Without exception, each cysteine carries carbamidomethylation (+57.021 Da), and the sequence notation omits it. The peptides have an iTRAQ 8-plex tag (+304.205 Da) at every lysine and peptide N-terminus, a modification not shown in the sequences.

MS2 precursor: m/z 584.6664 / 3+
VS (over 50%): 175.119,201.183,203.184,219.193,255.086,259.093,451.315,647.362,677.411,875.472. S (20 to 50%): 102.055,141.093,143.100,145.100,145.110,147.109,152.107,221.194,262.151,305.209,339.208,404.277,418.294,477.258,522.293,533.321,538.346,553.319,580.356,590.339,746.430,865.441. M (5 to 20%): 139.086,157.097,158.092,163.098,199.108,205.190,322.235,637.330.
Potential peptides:
  GDLGVELSPEK	90%
PTMs: only the fixed ones
Monoisotopic mass: 1750.9926 Da
Share of listed intensity explained: 39%
From protein: Pyruvate kinase (MAE_55440, B0JGV0)
Position in protein: 248-258
Protein's organism: Microcystis aeruginosa
Order not fixed by the main ion series: G1-D2, L7-S8
Peaks accounted for:
102.055,imm E
305.209,whole tag
339.208,y3^2
451.315,y1
477.258,b2
553.319,y7^2
580.356,y2
590.339,b3
647.362,b4
677.411,y3
746.430,b5
875.472,b6

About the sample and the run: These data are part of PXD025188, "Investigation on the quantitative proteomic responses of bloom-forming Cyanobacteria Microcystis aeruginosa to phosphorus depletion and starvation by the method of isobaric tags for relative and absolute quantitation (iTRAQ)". The sample was obtained from Microcystis aeruginosa. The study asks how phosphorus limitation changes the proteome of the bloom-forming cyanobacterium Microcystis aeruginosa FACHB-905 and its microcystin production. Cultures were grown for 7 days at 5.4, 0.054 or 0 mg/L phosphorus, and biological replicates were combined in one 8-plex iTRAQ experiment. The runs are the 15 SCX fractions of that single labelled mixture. Conditions of this sample: strain: FACHB-905; material: cells; medium: BG-11 with varied phosphorus; time: 7 days; mixed conditions: phosphorus 5.4 mg/L (2 replicates), 0.054 mg/L (3 replicates), 0 mg/L (3 replicates); fraction: SCX fraction 5. The protease used was trypsin. Mass spectrometer Q Exactive HF, fragmentation HCD.